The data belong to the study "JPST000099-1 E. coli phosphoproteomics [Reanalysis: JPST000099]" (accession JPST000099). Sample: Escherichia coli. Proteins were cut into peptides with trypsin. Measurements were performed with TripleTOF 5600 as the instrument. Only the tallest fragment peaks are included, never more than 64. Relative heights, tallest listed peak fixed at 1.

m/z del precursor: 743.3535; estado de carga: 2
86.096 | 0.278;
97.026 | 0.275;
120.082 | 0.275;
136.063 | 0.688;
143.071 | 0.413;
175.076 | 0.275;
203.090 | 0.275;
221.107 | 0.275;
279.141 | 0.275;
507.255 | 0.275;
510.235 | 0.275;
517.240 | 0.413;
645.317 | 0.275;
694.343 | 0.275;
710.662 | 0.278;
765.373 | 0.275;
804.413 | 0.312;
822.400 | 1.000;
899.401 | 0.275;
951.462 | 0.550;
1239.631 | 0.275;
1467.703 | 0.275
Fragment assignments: y6 = 694.343, y8 +GA = 822.400, y9 +E = 951.462, y8-H2O = 804.413, b5-H2O = 517.240, imm F = 120.082
Possible sequences:
- ASYNVEGAFQASNK	60%
Observed mass: 1484.692 Da